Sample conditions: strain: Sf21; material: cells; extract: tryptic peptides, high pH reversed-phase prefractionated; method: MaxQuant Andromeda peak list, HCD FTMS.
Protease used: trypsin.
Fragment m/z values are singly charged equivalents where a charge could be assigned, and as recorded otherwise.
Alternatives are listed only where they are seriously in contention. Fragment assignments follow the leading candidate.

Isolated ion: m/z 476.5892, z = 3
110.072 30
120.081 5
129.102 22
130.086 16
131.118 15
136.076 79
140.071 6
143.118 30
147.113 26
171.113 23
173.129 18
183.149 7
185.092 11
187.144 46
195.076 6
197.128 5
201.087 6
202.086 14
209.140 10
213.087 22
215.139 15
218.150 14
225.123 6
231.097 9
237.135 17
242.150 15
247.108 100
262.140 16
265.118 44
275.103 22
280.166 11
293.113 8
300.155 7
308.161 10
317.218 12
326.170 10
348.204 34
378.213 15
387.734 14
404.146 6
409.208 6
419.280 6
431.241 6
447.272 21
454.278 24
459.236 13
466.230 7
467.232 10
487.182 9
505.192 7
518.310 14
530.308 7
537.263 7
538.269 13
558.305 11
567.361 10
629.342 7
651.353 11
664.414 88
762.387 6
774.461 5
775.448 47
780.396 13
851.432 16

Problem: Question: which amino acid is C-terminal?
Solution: Lysine [K].

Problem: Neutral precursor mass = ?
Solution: Result 1426.746 Da; calc: (m/z − 1.00728) × 3.

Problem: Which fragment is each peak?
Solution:
147.11	y1+ +K
218.15	y2+ +A
317.22	y3+ +V
454.28	y4+ +H
567.36	y5+ +L
664.41	y6+ +P
293.11	b2+ +EY
129.10	y1-H2O+
130.09	y1-NH3+
775.45	y7-NH3+
275.10	b2-H2O+
404.15	b3-H2O+
505.19	b4-H2O+
265.12	a2+
348.20	PLH internal
447.27	PLHV internal
518.31	PLHVA internal
110.07	Imm-H
136.08	Imm-Y

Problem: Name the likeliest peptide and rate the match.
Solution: {"EYETLQPLHVAK": "99%"}

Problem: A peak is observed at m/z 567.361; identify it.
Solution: That's y5+ at m/z 567.361, in other words the last 5 residues (LHVAK), charge 1+.

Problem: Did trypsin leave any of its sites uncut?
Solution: Zero missed sites.